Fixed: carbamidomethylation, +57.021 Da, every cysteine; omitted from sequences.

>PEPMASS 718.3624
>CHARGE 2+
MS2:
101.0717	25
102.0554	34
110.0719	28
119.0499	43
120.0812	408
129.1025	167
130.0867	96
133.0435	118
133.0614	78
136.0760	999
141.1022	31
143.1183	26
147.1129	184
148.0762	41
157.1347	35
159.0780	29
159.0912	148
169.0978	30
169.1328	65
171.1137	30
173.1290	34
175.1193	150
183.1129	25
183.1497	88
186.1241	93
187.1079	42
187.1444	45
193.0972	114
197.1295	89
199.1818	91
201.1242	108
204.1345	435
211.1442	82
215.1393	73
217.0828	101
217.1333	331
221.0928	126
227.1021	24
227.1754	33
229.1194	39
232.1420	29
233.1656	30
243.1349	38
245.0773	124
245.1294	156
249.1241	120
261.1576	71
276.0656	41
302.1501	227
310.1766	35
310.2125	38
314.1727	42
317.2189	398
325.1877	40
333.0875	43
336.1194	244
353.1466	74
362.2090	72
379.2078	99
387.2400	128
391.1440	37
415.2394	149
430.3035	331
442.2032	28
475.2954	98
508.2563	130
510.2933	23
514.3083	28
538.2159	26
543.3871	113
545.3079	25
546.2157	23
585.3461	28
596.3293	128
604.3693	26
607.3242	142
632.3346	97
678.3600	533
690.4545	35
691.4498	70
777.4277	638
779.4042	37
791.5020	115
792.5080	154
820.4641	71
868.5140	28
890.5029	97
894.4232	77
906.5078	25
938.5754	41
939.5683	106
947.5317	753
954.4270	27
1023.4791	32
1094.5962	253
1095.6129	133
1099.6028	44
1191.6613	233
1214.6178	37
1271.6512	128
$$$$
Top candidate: DEPFGLVAVEFGR (firm, 99%)
PTMs: none
Theoretical neutral mass: 1434.7143 Da
Bonds covered: 11 of 12
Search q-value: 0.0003
Neutral mass: 1434.710 Da
Peak labels: 102.0554 imm. E; 120.0812 imm. F; 175.1193 y1; 217.0828 a2; 232.1420 y2; 245.0773 b2; 302.1501 int(PFG); 379.2078 y3; 508.2563 y4; 546.2157 b5; 596.3293 y11 2+; 607.3242 y5; 678.3600 y6; 777.4277 y7; 890.5029 y8; 947.5317 y9; 1094.5962 y10; 1191.6613 y11

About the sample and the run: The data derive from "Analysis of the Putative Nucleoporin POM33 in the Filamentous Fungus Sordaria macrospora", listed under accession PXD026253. The biological source of the sample is Sordaria macrospora. Experimental condition: material: mycelium; medium: biomalt maize medium (BMM), liquid; time: 3 days growth; extract: anti-TagRFP-T pulldown, in-gel tryptic digest. Proteolytic enzyme: trypsin. Acquisition was done on Q Exactive HF. Note that fragments of known charge are reported as if singly charged.